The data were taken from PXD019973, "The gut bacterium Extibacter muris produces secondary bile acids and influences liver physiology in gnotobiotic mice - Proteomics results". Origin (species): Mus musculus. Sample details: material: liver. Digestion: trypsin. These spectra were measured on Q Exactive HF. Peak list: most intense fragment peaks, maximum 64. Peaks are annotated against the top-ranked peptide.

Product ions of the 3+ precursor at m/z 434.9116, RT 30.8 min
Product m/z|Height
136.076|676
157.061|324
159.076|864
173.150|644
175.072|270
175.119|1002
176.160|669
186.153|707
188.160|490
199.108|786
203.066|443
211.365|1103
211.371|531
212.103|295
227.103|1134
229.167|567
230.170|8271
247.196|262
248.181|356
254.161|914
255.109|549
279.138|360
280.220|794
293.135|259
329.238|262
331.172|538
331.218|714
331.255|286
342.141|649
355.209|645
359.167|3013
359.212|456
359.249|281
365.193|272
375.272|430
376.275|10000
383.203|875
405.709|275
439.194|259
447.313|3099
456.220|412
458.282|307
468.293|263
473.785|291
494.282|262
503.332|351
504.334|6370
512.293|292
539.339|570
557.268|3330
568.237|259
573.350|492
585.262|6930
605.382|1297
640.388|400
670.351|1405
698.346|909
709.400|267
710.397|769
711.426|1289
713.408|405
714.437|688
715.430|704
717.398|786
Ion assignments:
376.275	y_1 +K[TMT6plex]
447.313	y_2 +A
504.334	y_3 +G
605.382	y_4 +T
203.066	b_2 +SD
359.167	b_3 +R
456.220	b_4 +P
585.262	b_5 +E
293.135	b_5 2+
698.346	b_6 +L
359.249	y_1-NH3
342.141	b_3-NH3
439.194	b_4-NH3
568.237	b_5-NH3
175.072	a_2
331.172	a_3
557.268	a_5
670.351	a_6
159.076	int(TG)
199.108	int(PE-CO)
227.103	int(PE)
254.161	int(RP)
365.193	int(RPE-H2O)
383.203	int(RPE)
230.170	intact tag
Best match: SDRPELTGAK[TMT6plex]
Confidence in the match: 99%
Modifications: a TMT 6/10/11-plex tag on K10; Calculated mass: 1301.7142 Da; Error: -1.0 ppm; Explained intensity: 72%; Bond coverage: 8 of 9; Protein's organism: Mus musculus; Stretches of unproven order: S1-D2